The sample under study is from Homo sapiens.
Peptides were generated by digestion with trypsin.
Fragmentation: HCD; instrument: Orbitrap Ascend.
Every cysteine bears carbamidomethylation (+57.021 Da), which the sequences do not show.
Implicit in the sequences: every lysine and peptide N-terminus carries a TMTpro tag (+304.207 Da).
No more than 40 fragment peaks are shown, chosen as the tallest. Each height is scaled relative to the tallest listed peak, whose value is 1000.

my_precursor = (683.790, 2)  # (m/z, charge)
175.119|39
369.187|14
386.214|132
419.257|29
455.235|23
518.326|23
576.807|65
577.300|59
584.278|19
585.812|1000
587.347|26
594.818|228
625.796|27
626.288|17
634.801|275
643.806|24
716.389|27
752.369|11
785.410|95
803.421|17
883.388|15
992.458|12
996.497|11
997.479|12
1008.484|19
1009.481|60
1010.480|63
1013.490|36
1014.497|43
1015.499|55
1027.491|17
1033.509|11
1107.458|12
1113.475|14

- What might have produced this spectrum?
  #1 NVS(ph)ES(ph)PNR (very strong)

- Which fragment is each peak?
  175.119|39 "y(1)"
369.187|14 "y(3)-NH3"
386.214|132 "y(3)"
419.257|29 "b(1)"
455.235|23 "y(4)-H3PO4"
518.326|23 "b(2)"
576.807|65 "?"
577.300|59 "?"
584.278|19 "y(5)-H3PO4"
585.812|1000 "?"
587.347|26 "b(3)-H3PO4"
594.818|228 "?"
625.796|27 "?"
626.288|17 "?"
634.801|275 "p-H3PO4++"
643.806|24 "?"
716.389|27 "b(4)-H3PO4"
752.369|11 "?"
785.410|95 "?"
803.421|17 "?"
883.388|15 "b(5)-H3PO4"
992.458|12 "?"
996.497|11 "?"
997.479|12 "?"
1008.484|19 "?"
1009.481|60 "?"
1010.480|63 "?"
1013.490|36 "?"
1014.497|43 "?"
1015.499|55 "?"
1027.491|17 "?"
1033.509|11 "?"
1107.458|12 "?"
1113.475|14 "?"

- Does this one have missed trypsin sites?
  No.

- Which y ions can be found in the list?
  y1 and y3.